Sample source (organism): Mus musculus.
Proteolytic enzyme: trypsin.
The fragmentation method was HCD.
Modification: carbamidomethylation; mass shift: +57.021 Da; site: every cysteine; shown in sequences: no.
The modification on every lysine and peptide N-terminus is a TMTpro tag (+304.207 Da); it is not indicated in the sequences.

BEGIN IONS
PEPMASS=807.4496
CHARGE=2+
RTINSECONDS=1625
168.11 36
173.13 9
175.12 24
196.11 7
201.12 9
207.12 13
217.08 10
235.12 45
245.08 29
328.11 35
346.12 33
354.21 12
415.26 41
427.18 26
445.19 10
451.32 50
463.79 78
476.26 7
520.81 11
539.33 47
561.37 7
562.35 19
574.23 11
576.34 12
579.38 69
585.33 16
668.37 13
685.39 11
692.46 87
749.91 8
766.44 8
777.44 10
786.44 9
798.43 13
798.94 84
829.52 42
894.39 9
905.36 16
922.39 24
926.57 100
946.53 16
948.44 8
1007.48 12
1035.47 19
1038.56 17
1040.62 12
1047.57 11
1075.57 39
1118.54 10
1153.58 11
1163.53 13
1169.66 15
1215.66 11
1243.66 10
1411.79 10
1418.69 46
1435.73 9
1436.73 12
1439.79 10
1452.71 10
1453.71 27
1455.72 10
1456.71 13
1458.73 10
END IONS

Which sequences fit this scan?
1. RDLQEEPAPVR (99%)

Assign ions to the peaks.
798.94 is precursor-17(2+) | 539.33 is y5 | 1075.57 is b6 | 427.18 is int(EEPA) | 175.12 is y1 | 1038.56 is y9 | 946.53 is b5 | 668.37 is y6 | 576.34 is b2 | 354.21 is y3-17 | 1047.57 is a6 | 1153.58 is y10 | 1215.66 is a8 | 1243.66 is b8

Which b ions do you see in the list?
b2, b5, b6 and b8.

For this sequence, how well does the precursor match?
-0.7 ppm, based on a calculated m/z of 807.4502.

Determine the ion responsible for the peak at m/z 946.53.
You are looking at b5 at m/z 946.53, which corresponds to the first 5 residues (RDLQE), charge 1+.